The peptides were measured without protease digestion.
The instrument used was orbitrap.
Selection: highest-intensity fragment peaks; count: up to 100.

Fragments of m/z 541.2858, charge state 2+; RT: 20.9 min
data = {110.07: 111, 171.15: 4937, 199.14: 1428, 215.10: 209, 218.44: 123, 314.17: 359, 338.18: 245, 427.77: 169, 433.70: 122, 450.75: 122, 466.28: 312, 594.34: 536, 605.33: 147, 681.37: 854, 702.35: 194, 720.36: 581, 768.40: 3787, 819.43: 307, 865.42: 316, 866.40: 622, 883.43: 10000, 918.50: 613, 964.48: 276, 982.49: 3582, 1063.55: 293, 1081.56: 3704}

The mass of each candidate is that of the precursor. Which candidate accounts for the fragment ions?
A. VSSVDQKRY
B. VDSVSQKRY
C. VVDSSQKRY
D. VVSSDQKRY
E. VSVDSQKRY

Option C.

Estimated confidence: 99%
Marked peaks: 171.15 a2 | 199.14 b2 | 215.10 int(VD) | 314.17 b3 | 338.18 y2 | 433.70 y7-NH3²⁺ | 450.75 b8²⁺ | 466.28 y3 | 594.34 y4 | 681.37 y5 | 768.40 y6 | 865.42 y7-H2O | 866.40 y7-NH3 | 883.43 y7 | 964.48 y8-H2O | 982.49 y8 | 1081.56 p